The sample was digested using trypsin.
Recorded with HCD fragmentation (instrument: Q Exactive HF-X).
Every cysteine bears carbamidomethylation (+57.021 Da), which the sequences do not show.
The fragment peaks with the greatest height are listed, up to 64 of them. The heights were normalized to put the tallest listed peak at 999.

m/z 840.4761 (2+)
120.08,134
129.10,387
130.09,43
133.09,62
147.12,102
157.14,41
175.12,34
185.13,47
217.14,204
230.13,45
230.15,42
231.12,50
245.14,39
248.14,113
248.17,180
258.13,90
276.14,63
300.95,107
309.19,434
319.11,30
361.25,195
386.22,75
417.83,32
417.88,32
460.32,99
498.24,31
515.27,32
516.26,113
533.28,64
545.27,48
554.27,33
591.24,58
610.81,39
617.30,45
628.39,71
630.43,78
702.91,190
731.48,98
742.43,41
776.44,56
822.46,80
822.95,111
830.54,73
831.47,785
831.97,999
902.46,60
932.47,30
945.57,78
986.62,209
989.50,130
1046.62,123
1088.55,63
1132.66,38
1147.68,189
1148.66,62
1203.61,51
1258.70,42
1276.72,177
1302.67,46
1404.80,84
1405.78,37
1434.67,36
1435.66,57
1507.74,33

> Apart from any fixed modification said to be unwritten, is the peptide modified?
No, there is none to report.

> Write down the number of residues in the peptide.
Its length is 15 residues.

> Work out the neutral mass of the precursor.
Neutral mass = 2 × (m/z − 1.00728) = 1678.938 Da.

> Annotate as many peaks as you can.
ion	m/z
y1 +K	147.12
y2 +T	248.17
y3 +L	361.25
y4 +V	460.32
y6 +GL	630.43
y7 +T	731.48
y8 +V	830.54
y9 +D	945.57
y10 +T	1046.62
y11 +T	1147.68
y12 +E	1276.72
y13 +K	1404.80
y13^2	702.91
y14^2 +F	776.44
b2 +QF	276.14
b4 +KE	533.28
b10^2	554.27
b11^2 +L	610.81
y1-H2O	129.10
y1-NH3	130.09
y2-H2O	230.15
y12-H2O	1258.70
b2-H2O	258.13
b3-H2O	386.22
b4-H2O	515.27
b4-NH3	516.26
b5-NH3	617.30
b10-H2O^2	545.27
b11-NH3	1203.61
b12-NH3	1302.67
a2	248.14
precursor-H2O^2	831.47
precursor-NH3^2	831.97
Imm-F	120.08

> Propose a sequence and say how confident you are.
1. QFKETTDVTGLVLTK: 99%

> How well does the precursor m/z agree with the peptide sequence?
Computed m/z 840.4644, giving +14.0 ppm error.

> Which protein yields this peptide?
Signal recognition particle receptor FtsY (ftsY, A0A4R9CH62, Carnobacterium divergens), residues 263 to 277; number of other genes with the same peptide: 1.